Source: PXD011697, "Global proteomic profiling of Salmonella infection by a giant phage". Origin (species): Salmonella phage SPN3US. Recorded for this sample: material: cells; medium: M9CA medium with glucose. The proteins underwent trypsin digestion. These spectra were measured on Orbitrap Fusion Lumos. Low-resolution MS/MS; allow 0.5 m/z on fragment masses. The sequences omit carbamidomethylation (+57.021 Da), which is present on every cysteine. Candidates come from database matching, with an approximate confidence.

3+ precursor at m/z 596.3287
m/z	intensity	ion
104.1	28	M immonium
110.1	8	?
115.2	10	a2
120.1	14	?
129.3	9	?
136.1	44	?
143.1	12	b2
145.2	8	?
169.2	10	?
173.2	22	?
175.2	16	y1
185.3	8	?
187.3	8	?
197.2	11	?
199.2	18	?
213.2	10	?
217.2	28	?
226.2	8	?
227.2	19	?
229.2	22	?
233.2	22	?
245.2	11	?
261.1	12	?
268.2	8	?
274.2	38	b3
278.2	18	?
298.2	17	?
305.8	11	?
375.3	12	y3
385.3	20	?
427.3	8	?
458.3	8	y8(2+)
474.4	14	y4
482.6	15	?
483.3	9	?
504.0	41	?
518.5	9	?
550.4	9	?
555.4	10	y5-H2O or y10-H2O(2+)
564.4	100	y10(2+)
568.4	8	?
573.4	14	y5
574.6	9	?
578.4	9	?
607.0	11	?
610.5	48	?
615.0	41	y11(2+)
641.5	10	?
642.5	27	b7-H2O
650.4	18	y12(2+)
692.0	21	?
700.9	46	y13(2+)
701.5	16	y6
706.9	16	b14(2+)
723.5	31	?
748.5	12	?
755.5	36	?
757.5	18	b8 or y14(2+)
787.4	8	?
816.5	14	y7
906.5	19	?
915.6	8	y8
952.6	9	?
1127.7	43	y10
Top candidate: AAMLTATPDVDKVVLSR (prob. 0.99)
Calculated monoisotopic mass: 1785.9659 Da; Error: -0.9 ppm; Residues the ladder does not order: P8-D9, L15-S16